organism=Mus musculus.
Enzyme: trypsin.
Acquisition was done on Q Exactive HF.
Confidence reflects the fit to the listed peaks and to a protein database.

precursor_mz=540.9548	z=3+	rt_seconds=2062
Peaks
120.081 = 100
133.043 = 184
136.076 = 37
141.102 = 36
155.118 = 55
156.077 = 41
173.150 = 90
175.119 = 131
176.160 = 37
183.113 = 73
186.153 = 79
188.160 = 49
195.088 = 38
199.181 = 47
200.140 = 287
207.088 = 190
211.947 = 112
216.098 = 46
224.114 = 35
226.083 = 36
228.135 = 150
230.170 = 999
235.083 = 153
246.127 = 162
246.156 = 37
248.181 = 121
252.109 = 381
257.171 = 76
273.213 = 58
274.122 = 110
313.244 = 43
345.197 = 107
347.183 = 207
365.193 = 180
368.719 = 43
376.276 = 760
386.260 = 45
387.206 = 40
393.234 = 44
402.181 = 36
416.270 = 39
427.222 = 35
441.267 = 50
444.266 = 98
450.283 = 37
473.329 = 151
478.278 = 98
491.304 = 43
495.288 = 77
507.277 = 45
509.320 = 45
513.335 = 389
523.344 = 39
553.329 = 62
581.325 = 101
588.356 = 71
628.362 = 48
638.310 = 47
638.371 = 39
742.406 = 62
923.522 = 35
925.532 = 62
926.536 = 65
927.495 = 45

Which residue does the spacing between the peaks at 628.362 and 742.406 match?
The two peaks differ by 114.044; this matches asparagine (N), residue mass 114.043.

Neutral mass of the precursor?
Using (m/z − 1.00728) × 3, the mass is 1619.843 Da.

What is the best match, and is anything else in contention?
1. HNIIC(+57.02)LQNDHK(+229.16) (confidence 99%)

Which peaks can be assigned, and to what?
{"230.170": "intact tag", "376.276": "y(1)", "513.335": "y(2)", "252.109": "b(2)", "347.183": "b(3)-H2O", "133.043": "imm C(cam)", "365.193": "b(3)", "235.083": "b(2)-NH3", "478.278": "b(4)", "257.171": "y(2)++", "742.406": "y(4)", "628.362": "y(3)", "638.310": "b(5)", "387.206": "int. IIC(+57.02)", "450.283": "a(4)", "402.181": "int. C(+57.02)LQ", "224.114": "a(2)", "427.222": "y(5)-NH3++"}